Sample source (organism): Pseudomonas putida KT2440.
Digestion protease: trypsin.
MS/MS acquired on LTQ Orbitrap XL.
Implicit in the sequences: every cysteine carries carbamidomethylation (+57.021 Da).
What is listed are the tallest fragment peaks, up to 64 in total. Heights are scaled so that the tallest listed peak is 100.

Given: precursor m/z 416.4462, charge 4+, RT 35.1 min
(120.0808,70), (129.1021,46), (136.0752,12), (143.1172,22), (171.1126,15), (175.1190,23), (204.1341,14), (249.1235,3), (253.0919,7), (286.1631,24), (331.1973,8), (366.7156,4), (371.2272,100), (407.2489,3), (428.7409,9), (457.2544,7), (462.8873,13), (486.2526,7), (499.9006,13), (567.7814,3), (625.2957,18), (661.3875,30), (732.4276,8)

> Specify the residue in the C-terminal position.
R (arginine).

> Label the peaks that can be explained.
- 175.1190: y1
- 457.2544: y4
- 371.2272: y6(2+)
- 428.7409: y7(2+)
- 286.1631: y7(3+)
- 486.2526: y8(2+)
- 567.7814: y9(2+)
- 625.2957: y10(2+)
- 462.8873: y11(3+)
- 249.1235: a2
- 253.0919: internal-HD
- 120.0808: imm. F
- 136.0752: imm. Y

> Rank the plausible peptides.
FEHDYDDKRPANR
How sure: confident